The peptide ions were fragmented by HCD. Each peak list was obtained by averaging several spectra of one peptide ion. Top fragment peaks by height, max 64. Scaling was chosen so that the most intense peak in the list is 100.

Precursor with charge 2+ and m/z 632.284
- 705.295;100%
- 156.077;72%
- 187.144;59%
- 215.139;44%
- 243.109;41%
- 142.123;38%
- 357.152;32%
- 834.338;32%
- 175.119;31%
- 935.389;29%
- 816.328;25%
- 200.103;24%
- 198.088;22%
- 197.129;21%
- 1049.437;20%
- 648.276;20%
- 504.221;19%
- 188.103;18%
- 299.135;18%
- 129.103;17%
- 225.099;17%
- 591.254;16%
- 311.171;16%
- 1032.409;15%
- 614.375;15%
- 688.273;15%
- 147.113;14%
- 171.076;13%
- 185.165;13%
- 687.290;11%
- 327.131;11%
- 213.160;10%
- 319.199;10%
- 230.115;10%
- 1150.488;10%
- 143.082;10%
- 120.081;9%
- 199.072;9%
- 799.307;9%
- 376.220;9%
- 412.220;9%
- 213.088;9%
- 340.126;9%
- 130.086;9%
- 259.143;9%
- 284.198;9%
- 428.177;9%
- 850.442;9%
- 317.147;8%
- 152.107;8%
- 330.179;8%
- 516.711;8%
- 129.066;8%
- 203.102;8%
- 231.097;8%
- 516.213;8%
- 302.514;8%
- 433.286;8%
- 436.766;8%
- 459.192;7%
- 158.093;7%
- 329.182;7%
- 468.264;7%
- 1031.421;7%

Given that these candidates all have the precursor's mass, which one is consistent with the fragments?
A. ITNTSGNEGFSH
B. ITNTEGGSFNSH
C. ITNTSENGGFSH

B, i.e. ITNTEGGSFNSH. Number of matched b and y ions: 8 for A, 13 for B and 9 for C.

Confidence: 99%
Fragment ions: y1+ (156.077) | y2+ (243.109) | y3+ (357.152) | y4+ (504.221) | y5+ (591.254) | y6+ (648.276) | y7+ (705.295) | y8+ (834.338) | y9+ (935.389) | y10+ (1049.437) | y11+ (1150.488) | b2+ (215.139) | b3+ (329.182) | y2-H2O+ (225.099) | y3-NH3+ (340.126) | y7-H2O+ (687.290) | y7-NH3+ (688.273) | y8-H2O+ (816.328) | y9-H2O++ (459.192) | y10-H2O+ (1031.421) | y10-NH3+ (1032.409) | y10-H2O++ (516.213) | y10-NH3++ (516.711) | b2-H2O+ (197.129) | b3-H2O+ (311.171) | b4-H2O+ (412.220) | a2+ (187.144) | int TE-CO (203.102) | int TE-H2O (213.088) | int TE (231.097) | int TNT-H2O (299.135) | int TNT (317.147) | F immonium (120.081)